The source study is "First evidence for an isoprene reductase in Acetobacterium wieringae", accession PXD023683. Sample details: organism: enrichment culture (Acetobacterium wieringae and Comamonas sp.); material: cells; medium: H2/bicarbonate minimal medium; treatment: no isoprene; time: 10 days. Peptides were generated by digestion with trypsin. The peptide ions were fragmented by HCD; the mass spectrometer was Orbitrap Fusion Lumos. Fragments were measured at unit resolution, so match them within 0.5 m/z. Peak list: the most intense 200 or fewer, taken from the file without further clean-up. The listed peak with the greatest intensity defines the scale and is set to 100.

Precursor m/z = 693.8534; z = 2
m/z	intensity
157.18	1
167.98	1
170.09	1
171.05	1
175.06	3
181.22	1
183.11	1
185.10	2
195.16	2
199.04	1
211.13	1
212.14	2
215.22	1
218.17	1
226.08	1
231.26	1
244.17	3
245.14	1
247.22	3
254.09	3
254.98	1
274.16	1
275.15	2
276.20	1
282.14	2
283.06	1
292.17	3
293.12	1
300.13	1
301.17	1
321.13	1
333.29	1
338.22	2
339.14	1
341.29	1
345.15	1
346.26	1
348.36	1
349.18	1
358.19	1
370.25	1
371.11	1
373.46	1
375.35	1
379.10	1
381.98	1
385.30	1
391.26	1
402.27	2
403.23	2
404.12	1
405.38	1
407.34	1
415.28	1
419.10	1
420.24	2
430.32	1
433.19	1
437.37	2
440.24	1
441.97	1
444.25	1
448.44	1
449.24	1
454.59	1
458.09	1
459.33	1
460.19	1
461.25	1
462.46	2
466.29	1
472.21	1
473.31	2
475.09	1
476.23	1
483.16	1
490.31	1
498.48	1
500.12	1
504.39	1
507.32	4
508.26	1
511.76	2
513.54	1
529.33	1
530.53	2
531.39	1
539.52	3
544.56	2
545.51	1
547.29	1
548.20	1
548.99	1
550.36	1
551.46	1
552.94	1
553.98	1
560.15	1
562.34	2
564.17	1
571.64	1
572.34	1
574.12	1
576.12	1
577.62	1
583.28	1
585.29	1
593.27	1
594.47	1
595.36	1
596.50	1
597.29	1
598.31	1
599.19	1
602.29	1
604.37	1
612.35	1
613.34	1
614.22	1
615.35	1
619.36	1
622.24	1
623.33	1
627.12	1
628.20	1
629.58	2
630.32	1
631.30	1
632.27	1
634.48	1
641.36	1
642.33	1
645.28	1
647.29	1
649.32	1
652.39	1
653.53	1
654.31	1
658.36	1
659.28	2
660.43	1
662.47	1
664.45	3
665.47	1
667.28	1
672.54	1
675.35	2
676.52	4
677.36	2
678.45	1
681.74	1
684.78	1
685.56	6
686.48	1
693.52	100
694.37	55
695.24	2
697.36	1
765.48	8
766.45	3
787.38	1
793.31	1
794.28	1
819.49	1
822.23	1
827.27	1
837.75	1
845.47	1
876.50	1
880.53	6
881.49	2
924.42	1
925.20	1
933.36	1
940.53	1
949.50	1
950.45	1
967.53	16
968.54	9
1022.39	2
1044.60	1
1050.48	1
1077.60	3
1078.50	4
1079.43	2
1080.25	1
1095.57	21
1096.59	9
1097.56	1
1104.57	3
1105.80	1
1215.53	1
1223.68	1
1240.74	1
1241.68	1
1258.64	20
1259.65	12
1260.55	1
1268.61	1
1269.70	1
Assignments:
m/z 175.06: y1
m/z 274.16: b2-H2O
m/z 275.15: b2-NH3
m/z 292.17: b2
m/z 338.22: y2
m/z 402.27: b3-H2O
m/z 403.23: b3-NH3
m/z 404.12: b3-NH3 isotope
m/z 420.24: b3
m/z 437.37: y3
m/z 490.31: b4-NH3
m/z 507.32: b4
m/z 508.26: b4 isotope
m/z 539.52: y9-H2O 2+
m/z 550.36: y4
m/z 622.24: b5
m/z 664.45: y5
m/z 665.47: y5 isotope
m/z 765.48: y6
m/z 766.45: y6 isotope
m/z 880.53: y7
m/z 881.49: y7 isotope
m/z 949.50: y8-H2O
m/z 967.53: y8
m/z 968.54: y8 isotope
m/z 1077.60: y9-H2O
m/z 1078.50: y9-NH3
m/z 1079.43: y9-NH3 isotope
m/z 1095.57: y9
m/z 1096.59: y9 isotope
m/z 1258.64: y10
m/z 1259.65: y10 isotope
Candidates, best first: {"KYQSDTNLVYR": "firm, 99%"}
Precursor mass error: -1.2 ppm
Share of listed intensity explained: 31%
Bond coverage: 10 of 10
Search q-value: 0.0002
Order not shown by the fragments: none